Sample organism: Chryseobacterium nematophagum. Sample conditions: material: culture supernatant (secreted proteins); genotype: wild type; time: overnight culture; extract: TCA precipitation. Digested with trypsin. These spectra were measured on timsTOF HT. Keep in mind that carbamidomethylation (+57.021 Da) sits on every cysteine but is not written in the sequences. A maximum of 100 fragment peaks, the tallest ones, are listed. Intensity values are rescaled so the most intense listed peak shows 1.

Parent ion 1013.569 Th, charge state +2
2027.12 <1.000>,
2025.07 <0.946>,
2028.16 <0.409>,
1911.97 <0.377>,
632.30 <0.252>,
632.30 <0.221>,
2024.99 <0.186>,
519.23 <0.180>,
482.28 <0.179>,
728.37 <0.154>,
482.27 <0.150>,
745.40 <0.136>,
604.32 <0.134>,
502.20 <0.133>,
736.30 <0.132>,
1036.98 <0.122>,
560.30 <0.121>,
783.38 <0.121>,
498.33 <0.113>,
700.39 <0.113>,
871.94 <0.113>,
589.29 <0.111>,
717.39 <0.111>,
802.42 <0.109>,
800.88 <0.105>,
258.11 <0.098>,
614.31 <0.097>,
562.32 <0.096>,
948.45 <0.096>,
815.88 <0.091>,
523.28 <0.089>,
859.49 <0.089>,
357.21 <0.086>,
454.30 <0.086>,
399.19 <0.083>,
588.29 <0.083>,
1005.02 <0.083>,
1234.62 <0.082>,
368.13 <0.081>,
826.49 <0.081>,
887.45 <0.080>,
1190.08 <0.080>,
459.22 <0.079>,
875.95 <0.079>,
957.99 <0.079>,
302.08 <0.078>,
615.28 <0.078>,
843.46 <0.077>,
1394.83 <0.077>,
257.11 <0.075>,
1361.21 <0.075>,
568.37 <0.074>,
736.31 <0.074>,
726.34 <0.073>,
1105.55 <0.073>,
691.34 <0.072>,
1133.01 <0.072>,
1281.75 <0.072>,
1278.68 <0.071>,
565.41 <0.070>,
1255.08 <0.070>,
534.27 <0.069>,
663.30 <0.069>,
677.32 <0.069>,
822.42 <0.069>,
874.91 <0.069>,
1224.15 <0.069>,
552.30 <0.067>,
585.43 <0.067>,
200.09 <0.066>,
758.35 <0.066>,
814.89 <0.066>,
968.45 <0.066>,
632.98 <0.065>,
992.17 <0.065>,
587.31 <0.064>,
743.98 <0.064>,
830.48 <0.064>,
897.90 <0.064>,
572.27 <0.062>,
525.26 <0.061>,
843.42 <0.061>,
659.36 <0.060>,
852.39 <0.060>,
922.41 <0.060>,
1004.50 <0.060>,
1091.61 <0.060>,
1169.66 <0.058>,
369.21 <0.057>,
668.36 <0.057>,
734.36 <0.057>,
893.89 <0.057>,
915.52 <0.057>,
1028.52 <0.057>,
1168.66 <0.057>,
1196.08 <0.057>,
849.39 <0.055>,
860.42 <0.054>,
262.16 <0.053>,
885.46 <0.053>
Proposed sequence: LSGM(ox)NIIINDLDQPLIIK
Match confidence: 90%
Could also be: none in contention
Mods: oxidation on M4; Calculated monoisotopic mass: 2025.1180 Da; Matched intensity: 13%; Bonds covered: 5 of 17; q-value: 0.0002
Fragment assignments:
826.49,y7
1168.66,y10 +NDL
1281.75,y11 +I
1394.83,y12 +I
519.23,b5
632.30,b6 +I
745.40,b7 +I
502.20,b5-NH3
615.28,b6-NH3
728.37,b7-NH3
604.32,a6
1169.66,y10 iso1